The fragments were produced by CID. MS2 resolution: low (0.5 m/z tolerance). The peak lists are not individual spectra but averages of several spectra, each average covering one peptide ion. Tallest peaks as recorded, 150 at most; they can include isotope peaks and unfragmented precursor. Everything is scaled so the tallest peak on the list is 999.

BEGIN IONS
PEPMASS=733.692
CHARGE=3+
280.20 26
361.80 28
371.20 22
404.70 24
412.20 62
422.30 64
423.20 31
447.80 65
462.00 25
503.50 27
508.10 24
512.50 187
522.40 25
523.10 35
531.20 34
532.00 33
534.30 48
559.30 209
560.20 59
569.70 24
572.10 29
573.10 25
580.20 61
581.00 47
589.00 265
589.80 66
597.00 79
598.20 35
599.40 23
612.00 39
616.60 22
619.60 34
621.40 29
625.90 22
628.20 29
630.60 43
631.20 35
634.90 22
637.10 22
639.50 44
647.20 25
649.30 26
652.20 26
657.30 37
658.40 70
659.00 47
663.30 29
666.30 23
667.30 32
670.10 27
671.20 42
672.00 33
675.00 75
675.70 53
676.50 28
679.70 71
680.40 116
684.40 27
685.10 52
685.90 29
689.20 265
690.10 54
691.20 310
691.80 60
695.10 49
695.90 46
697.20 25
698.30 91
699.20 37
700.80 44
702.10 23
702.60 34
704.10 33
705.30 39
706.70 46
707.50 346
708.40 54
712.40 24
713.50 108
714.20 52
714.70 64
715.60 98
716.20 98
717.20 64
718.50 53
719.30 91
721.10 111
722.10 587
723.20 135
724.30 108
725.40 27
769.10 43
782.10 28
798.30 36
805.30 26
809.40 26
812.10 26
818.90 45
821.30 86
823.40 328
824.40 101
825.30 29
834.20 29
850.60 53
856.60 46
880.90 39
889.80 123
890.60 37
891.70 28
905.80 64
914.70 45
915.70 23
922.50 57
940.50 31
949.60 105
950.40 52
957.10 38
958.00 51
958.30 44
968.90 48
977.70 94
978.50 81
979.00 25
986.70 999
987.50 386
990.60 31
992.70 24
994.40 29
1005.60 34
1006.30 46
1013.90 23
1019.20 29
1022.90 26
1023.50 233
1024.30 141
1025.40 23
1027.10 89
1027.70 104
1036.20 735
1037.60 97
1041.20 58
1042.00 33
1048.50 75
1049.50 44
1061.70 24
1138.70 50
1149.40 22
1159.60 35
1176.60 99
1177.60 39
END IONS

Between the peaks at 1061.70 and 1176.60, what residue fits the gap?
Subtraction gives 114.90, which matches the residue mass of aspartate (D) (115.03).

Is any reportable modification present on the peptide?
Yes. Mods: carbamidomethylation on C16.

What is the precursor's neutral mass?
2198.054 Da, calculated as (m/z − 1.00728) × 3.

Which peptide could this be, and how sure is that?
KVGSQYRLEDTVTYHC(+57.02)SR
Conf.: very strong, 99%
Also possible: none found

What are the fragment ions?
y3+ 422.30, y8++ 512.50, y4+ 559.30, y4+ isotope 560.20, b10++ 589.00, b6+ 663.30, b12++ 689.20, y11++ or y17+++ 691.20, b14++ 821.30, y6+ 823.40, y6+ isotope 824.40, b15++ 889.80, y7+ 922.50, y16-H2O++ 977.70, y16++ 986.70, y8+ 1023.50, y8+ isotope 1024.30, y17-H2O++ 1027.10, y17++ 1036.20, b9+ 1061.70, b10+ 1176.60, b10+ isotope 1177.60

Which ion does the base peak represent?
m/z 986.70 is assigned as y16++, that is, the last 16 residues (GSQYRLEDTVTYHCSR), charge 2+.

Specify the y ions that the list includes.
y3, y4, y6, y7, y8, y16 and y17.

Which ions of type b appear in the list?
b6, b9, b10, b12, b14 and b15.

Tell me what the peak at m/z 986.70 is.
m/z 986.70 is assigned as y16++, that is, the last 16 residues (GSQYRLEDTVTYHCSR), charge 2+.